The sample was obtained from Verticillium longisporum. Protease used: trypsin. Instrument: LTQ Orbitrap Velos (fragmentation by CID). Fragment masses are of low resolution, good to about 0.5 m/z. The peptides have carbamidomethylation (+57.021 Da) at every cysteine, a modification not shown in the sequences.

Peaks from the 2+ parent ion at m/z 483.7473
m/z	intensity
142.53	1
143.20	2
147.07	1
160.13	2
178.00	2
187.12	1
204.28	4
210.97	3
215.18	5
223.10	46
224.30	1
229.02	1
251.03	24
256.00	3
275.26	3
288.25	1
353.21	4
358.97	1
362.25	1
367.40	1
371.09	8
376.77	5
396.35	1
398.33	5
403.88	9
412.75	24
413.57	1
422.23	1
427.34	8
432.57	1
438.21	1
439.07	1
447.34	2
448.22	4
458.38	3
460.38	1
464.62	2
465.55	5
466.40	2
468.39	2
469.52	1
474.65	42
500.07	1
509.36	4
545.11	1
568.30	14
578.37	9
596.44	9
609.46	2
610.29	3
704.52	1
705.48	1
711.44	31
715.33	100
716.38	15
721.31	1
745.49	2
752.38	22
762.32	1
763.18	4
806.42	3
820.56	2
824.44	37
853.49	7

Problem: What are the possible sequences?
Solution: AALDSSFAGK
Estimated confidence: 0.99
Other candidates: none close

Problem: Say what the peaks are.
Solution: 204.28 (y2); 275.26 (y3); 353.21 (b4-H2O); 371.09 (b4); 403.88 (y8-H2O²⁺); 412.75 (y8²⁺); 448.22 (y9²⁺); 458.38 (b5); 474.65 (p-H2O²⁺); 509.36 (y5); 578.37 (y6-H2O); 596.44 (y6); 711.44 (y7); 745.49 (b8-H2O); 806.42 (y8-H2O); 824.44 (y8)

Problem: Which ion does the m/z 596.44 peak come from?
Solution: m/z 596.44 is y6: the last 6 residues (SSFAGK), charge 1+.